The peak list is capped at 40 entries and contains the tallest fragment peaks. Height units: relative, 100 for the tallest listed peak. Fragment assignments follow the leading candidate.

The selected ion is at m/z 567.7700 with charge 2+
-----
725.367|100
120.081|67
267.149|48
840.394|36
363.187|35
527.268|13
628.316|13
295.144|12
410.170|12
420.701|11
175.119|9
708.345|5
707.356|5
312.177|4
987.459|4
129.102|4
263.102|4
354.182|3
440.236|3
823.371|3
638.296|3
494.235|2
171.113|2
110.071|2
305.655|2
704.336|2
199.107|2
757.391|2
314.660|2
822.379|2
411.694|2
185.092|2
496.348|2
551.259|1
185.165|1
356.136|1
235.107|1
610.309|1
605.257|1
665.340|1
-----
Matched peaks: 175.119 y1, 312.177 y2, 440.236 y3, 527.268 y4, 628.316 y5, 314.660 y5^2, 725.367 y6, 363.187 y6^2, 840.394 y7, 420.701 y7^2, 987.459 y8, 494.235 y8^2, 295.144 b2, 410.170 b3, 610.309 y5-18, 305.655 y5-18^2, 707.356 y6-18, 708.345 y6-17, 354.182 y6-18^2, 822.379 y7-18, 411.694 y7-18^2, 267.149 a2, 171.113 int(PT-28), 199.107 int(PT), 235.107 int(FD-28), 263.102 int(FD), 551.259 int(PTSQH), 110.071 imm H, 120.081 imm F
Leading candidate: FFDPTSQHR
Posterior probability: 99%
Explained intensity: 95%; Bond coverage: 8 of 8; Source protein: Zinc finger C3HC-type protein 1 (ZC3HC1, Q86WB0); Measured neutral mass: 1133.525 Da; Residues the ladder does not order: none

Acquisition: Species: Homo sapiens. The experiment used HCD for fragmentation.